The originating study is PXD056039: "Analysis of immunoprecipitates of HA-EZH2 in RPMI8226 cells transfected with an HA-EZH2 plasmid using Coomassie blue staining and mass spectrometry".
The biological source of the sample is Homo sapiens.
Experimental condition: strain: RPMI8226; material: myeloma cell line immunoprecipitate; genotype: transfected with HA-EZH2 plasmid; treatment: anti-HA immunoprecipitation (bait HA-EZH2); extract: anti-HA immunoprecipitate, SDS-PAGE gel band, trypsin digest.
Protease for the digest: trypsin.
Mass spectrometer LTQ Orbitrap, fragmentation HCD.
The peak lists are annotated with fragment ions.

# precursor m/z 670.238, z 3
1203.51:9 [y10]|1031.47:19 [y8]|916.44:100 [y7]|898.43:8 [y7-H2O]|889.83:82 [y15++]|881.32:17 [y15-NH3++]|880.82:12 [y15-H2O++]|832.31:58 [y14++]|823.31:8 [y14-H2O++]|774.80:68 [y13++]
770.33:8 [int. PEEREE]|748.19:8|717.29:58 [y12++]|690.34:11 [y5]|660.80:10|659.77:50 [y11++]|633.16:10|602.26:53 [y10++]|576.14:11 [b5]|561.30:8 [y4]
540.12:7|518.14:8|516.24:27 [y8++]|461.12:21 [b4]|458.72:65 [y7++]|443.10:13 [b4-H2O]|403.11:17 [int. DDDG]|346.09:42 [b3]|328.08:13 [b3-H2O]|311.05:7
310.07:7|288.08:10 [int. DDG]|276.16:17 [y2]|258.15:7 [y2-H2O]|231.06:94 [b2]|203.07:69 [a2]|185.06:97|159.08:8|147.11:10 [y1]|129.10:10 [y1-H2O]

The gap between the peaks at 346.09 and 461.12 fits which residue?
With a residue mass of 115.03, aspartate (D) matches the gap of 115.03.

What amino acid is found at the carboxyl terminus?
The residue is lysine (K).

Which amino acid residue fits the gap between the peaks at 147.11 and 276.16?
The residue mass of glutamate (E) is 129.04, which matches the gap of 129.05.

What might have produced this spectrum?
DDDDDDDGDDPEEREEK
Reliability: high

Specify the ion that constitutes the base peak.
Peak at m/z 916.44, assigned y7: the last 7 residues (PEEREEK), charge 1+.

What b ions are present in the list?
b2, b3, b4 and b5.

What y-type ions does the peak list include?
y1, y2, y4, y5, y7, y8, y10, y11, y12, y13, y14 and y15.